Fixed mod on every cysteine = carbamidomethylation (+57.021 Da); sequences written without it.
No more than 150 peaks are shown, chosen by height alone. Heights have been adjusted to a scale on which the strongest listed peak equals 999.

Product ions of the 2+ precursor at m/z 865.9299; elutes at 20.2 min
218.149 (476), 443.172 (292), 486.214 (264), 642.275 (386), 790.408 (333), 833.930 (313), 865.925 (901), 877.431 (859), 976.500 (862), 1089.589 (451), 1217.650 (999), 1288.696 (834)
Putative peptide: TM[Oxidation]GHAGAIVSGSAGTAQAK
Posterior probability: 90%
PTMs: oxidation on M2
Molecular formula: C70H119N23O26S
Calculated mass: 1729.8417 Da
Mass error: +2.0 ppm
Cleavages seen: 7 of 18
Observed mass: 1729.845 Da
Residues whose order the peaks leave open: T1-H4, G6-A7, G11-Q17, A18-K19
Peak assignments: 1217.650 (y14); 865.925 (prec++); 976.500 (y11); 877.431 (y10); 1288.696 (y15); 218.149 (y2); 1089.589 (y12); 642.275 (b7); 790.408 (y9); 833.930 (prec-CH4SO++); 443.172 (b4)

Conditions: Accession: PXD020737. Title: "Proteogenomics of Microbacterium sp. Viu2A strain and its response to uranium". In terms of species, the sample is from Microbacterium sp. Sample conditions: strain: Viu2A. Peptides were generated by digestion with trypsin. The spectra were recorded on Q Exactive HF.